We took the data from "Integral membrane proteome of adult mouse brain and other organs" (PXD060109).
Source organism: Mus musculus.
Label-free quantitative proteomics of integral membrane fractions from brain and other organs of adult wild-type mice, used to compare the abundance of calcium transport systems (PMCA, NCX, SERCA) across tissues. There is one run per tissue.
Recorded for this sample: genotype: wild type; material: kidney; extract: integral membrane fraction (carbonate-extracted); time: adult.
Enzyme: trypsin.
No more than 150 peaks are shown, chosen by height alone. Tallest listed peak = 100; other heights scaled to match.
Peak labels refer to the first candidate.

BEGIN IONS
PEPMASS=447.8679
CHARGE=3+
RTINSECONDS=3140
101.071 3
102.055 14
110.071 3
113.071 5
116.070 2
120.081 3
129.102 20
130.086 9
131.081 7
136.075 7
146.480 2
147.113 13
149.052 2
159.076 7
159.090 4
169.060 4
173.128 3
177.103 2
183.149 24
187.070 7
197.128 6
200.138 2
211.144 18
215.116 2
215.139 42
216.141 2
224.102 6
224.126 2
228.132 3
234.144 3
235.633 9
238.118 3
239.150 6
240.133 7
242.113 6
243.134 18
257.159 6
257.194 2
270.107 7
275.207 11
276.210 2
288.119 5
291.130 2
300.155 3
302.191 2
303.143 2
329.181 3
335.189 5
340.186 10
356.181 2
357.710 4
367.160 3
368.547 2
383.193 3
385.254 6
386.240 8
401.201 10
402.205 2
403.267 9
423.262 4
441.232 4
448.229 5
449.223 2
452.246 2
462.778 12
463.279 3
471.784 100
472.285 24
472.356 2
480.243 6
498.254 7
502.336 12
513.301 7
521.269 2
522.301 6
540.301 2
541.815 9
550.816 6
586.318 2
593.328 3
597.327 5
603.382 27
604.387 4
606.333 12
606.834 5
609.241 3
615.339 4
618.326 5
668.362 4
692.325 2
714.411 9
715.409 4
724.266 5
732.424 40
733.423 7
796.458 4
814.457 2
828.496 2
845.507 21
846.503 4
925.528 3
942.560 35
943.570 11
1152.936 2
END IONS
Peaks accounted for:
* 102.055 = E immonium
* 129.102 = y1-H2O
* 130.086 = y1-NH3
* 136.075 = Y immonium
* 147.113 = y1
* 159.090 = W immonium
* 234.144 = y2
* 303.143 = b2-NH3
* 335.189 = y3
* 521.269 = y4
* 609.241 = b4
* 618.326 = y5
* 724.266 = b5
Peptide: YREC(cam)DPWTSK (prob. 90%)
Formula: C58H84N16O19S; Calculated mass: 1340.5819 Da; Mass error: -0.0 ppm; Residues the ladder does not order: Y1-C4
Likely interfering peptide: IEGTPLETVQKK [z=3] - b2 243.134, y2 275.207, b3 300.155, b4 401.201, y3 403.267, b5 498.254, y5 603.382, y6 732.424, y7 845.507, y8 942.560